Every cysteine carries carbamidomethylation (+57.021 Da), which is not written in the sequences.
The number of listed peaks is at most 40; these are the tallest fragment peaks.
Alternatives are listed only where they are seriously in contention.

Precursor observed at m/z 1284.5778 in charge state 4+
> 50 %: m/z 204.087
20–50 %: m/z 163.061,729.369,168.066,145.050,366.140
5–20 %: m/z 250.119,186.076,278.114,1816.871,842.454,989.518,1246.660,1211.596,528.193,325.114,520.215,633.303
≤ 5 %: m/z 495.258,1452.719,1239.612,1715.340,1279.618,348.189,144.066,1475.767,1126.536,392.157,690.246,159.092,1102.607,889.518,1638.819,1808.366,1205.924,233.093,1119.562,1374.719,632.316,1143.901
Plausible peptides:
- NYNQLQDLHIAAAWAN[Glycan:HexNAc6Hex3]MTQGSLFLPHFNSK as its M+1 isotope [0.90]
Mods: an N-glycan of composition HexNAc6Hex3 on N16; Explained intensity: 78%; Cleavages seen: 18 of 29; Measured neutral mass: 5134.282 Da (M+1 peak); Stretches of unproven order: N1-Y2, Q6-H9, A15-M17, G20-S21, N28-K30
Assignments: HexNAc fragment oxonium at 144.07 | immonium W at 159.09 | HexNAc-2H2O oxonium at 168.07 | HexNAc-H2O oxonium at 186.08 | HexNAc oxonium at 204.09 | a2 at 250.12 | b2 at 278.11 | y3 at 348.19 | HexHexNAc oxonium at 366.14 | b3 at 392.16 | y4 at 495.26 | b4 at 520.22 | Hex2HexNAc oxonium at 528.19 | y5 at 632.32 | b5 at 633.30 | y6 at 729.37 | y7 at 842.45 | y8 at 989.52 | y9 at 1102.61 | b9 at 1126.54 | Y0+++ at 1143.90 | Y1+++ at 1211.60 | b10 at 1239.61 | y11 at 1246.66 | y12 at 1374.72 | b13 at 1452.72 | y13 at 1475.77 | b14 at 1638.82 | Y0++ at 1715.34 | Y1++ at 1816.87

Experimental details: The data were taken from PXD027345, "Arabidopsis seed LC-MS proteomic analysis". Taxonomy: Arabidopsis thaliana. Experimental condition: strain: Columbia-0; material: germinating seeds; genotype: wild type; extract: total protein, chloroform/methanol precipitation, tryptic digest. Digested with trypsin. Fragmentation: HCD; instrument: Q Exactive HF.